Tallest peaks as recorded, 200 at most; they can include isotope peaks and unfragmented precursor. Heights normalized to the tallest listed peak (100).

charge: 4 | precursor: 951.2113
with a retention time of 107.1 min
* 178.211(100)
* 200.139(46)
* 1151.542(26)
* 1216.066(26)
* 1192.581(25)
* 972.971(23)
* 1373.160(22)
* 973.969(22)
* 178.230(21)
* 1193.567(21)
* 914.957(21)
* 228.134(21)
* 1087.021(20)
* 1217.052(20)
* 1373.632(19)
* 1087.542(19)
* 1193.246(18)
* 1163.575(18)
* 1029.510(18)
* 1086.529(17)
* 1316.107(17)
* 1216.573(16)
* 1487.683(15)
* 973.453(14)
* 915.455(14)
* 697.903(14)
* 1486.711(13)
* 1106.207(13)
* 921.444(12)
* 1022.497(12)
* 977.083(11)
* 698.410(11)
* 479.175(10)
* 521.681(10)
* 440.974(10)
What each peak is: 921.44 y8+ | 1022.50 y9+ +T | 914.96 y15++ | 1086.53 y18++ +DLD | 1373.16 y23++ | 1486.71 y25++ +NL | 228.13 b2+ +NL | 1151.54 y10-H2O+ | 200.14 a2+ | 915.46 y15++ M+1 | 1087.02 y18++ M+1
First choice: NLSTATK[GG]NLDSLEEDLDFLRDQFTTTEVNMAR
Estimated confidence: 60%
Not ruled out: none found
Measured neutral mass: 3800.816 Da

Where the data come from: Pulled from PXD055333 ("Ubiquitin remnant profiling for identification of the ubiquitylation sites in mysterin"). This sample is of Homo sapiens origin. Recorded for this sample: strain: HEK293T; material: cells; genotype: mysterin RING finger mutant (H4014N) overexpression; extract: K-ε-GG ubiquitin remnant peptide enrichment. Protein cleavage by trypsin. Spectra from Orbitrap Fusion Lumos, fragmentation method HCD.